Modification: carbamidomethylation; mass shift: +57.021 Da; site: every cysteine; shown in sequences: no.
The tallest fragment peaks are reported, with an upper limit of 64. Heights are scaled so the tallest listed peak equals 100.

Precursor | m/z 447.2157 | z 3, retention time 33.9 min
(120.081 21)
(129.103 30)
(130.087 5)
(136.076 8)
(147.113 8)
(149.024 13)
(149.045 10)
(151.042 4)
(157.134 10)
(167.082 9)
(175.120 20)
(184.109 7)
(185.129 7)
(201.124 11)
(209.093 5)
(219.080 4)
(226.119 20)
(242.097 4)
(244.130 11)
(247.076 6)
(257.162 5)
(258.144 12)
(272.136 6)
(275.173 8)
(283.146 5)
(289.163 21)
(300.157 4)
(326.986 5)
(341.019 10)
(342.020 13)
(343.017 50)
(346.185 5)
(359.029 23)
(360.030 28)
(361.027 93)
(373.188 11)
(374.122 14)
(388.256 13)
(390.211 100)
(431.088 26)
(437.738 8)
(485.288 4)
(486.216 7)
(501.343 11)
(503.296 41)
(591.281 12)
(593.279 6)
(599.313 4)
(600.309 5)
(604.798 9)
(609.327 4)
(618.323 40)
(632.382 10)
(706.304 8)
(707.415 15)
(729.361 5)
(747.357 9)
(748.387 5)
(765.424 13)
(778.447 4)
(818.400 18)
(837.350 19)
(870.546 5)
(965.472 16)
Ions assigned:
175.120: y1+ +R
289.163: y2+ +N
390.211: y3+ +T
503.296: y4+ +L
618.323: y5+ +D
818.400: y7+ +AE
965.472: y8+ +F
604.798: y10++ +DK
247.076: b2+ +MD
593.279: b5+ +KFA
837.350: b7+ +ED
272.136: y2-NH3+
373.188: y3-NH3+
485.288: y4-H2O+
600.309: y5-H2O+
729.361: y6-H2O+
219.080: a2+
120.081: Imm-F
Candidate: MDKFAEDLTNR (0.99)
PTMs: none | Chemical formula: C56H90N16O20S | Calculated monoisotopic mass: 1338.6238 Da | Backbone bonds with an ion: 10 of 10 | Protein's organism: Homo sapiens | Order taken from the database: none

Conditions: The sample is from Homo sapiens. Digestion: trypsin. Ions fragmented via HCD.